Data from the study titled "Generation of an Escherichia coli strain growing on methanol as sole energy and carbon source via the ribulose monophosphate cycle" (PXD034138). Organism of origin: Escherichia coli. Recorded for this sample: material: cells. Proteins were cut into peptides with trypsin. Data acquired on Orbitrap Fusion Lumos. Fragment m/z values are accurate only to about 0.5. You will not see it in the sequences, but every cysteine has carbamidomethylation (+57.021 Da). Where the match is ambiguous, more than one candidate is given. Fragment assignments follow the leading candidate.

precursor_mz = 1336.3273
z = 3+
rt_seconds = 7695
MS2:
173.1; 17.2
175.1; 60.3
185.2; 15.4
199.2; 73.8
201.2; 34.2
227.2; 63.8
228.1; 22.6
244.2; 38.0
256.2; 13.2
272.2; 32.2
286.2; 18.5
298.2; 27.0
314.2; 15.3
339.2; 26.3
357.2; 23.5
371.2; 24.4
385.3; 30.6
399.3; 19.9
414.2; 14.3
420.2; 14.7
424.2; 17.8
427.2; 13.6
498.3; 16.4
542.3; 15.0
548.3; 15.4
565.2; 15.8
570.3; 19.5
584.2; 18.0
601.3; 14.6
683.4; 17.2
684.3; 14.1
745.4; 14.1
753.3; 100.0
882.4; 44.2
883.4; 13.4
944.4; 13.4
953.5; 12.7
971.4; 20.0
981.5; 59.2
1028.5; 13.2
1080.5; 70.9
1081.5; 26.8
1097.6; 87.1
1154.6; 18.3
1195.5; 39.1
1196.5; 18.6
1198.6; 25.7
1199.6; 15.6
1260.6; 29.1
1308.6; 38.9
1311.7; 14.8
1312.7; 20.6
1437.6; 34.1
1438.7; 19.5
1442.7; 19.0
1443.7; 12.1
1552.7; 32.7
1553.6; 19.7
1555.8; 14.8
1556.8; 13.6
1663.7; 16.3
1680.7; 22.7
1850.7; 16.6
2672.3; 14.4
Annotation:
- y1 +R, 175.1
- y4 +QFD, 565.2
- y6 +GM, 753.3
- y7 +E, 882.4
- y8 +V, 981.5
- y9 +V, 1080.5
- y10 +D, 1195.5
- y11 +L, 1308.6
- y12 +E, 1437.6
- y13 +D, 1552.7
- y14 +Q, 1680.7
- b2 +LI, 227.2
- b3 +A, 298.2
- b4 +E, 427.2
- b5 +A, 498.3
- b9, 971.4
- y3-NH3, 420.2
- y4-NH3, 548.3
- y14-NH3, 1663.7
- b9-H2O, 953.5
- a2, 199.2
- a4, 399.3
- a6, 601.3
- b10 or b20++, 1028.5
- y16 or b35-H2O++, 1850.7
- y7 13C, 883.4
- y9 13C, 1081.5
- y10 13C, 1196.5
- y12 13C, 1438.7
- y13 13C, 1553.6
Peptide call: LIAEAMDKVGKEGVITVEDGTGLQDELDVVEGMQFDR (confident, 99%)
Elemental formula: C171H280N44O62S2
Theoretical neutral mass: 4005.9551 Da
Precursor error: +1.2 ppm
Share of listed intensity explained: 56%
Protein match: Chaperonin GroEL (groEL, P0A6F7)
Location: 161-197
Taxon: Escherichia coli